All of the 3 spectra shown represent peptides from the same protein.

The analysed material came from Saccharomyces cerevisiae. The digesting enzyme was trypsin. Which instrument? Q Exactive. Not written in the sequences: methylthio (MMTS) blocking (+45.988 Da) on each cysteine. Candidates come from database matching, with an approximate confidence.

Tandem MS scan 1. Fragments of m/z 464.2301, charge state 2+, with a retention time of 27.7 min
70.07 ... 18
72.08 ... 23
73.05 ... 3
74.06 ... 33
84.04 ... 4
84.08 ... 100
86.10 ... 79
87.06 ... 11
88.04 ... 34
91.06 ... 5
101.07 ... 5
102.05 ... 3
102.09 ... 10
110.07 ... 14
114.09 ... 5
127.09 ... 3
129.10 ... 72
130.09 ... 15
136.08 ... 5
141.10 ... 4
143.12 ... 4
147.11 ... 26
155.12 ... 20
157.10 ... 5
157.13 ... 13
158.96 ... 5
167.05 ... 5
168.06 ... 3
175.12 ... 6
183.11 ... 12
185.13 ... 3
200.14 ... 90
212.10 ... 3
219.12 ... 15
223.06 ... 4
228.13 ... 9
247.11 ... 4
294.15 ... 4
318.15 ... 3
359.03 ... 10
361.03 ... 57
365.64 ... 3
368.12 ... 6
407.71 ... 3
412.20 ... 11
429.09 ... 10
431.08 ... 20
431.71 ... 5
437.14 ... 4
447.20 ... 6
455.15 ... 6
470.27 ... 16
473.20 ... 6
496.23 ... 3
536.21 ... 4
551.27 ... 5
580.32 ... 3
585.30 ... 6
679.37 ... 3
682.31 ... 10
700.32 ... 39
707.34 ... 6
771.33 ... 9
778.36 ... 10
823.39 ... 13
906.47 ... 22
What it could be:
  NIDDHSVK (prob. 90%)
Interpreted peaks:
147.11	y1
470.27	y4
585.30	y5
700.32	y6
228.13	b2
129.10	y1-H2O
130.09	y1-NH3
682.31	y6-H2O
87.06	a1
200.14	a2
368.12	int DDH
455.15	int DDHS
72.08	V immonium
84.08	K-NH3 immonium
86.10	L/I immonium
88.04	D immonium
110.07	H immonium

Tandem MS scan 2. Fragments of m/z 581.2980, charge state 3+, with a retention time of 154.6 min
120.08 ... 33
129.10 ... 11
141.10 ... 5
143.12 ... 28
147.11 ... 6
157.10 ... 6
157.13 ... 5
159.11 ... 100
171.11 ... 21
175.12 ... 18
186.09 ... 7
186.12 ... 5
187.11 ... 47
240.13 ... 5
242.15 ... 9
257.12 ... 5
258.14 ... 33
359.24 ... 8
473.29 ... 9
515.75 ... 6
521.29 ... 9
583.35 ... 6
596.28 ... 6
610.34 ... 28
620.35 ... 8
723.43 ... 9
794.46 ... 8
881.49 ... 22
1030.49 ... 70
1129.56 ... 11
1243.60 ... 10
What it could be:
  SVAVAANVCSALHNALR (prob. 99%)
Interpreted peaks:
175.12	y1
359.24	y3
473.29	y4
610.34	y5
723.43	y6
794.46	y7
881.49	y8
1030.49	y9
515.75	y9++
1129.56	y10
1243.60	y11
187.11	b2
258.14	b3
240.13	b3-H2O
159.11	a2
143.12	int VA-CO
171.11	int VA
186.09	int AN
242.15	int AVA
257.12	int AAN

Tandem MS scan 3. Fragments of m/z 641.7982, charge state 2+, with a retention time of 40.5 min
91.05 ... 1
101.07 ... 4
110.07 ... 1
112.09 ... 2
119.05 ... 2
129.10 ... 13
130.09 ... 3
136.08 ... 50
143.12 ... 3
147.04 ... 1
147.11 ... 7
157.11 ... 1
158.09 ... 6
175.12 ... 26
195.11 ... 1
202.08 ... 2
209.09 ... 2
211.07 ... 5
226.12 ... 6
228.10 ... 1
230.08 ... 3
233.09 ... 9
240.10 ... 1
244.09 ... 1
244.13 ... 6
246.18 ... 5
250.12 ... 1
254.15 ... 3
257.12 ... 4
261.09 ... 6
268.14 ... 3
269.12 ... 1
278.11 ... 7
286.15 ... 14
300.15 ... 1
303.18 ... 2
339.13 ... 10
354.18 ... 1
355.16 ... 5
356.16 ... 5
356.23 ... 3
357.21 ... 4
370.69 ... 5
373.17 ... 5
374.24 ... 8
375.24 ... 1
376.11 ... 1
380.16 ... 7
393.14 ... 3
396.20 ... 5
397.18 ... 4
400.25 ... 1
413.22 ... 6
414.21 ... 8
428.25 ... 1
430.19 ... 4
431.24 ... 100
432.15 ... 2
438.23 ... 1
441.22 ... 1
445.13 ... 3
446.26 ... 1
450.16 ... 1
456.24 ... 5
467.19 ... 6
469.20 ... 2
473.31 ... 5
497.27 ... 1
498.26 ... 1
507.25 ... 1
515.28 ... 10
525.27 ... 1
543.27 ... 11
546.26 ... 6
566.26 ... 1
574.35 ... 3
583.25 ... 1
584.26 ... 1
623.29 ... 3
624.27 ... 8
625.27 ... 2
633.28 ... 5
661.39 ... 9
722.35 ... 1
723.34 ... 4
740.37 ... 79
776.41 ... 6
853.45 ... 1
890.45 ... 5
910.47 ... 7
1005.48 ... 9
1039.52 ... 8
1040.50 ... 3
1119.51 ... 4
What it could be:
  YNDNDSTVQVK (prob. 99%)
Interpreted peaks:
147.11	y1
246.18	y2
374.24	y3
473.31	y4
574.35	y5
661.39	y6
776.41	y7
890.45	y8
1005.48	y9
1119.51	y10
278.11	b2
393.14	b3
129.10	y1-H2O
130.09	y1-NH3
356.23	y3-H2O
357.21	y3-NH3
261.09	b2-NH3
376.11	b3-NH3
250.12	a2
633.28	parent-NH3++
428.25	int TVQV
101.07	Q immonium
136.08	Y immonium

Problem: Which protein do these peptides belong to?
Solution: AP-1 accessory protein LAA1 (LAA1, P39526).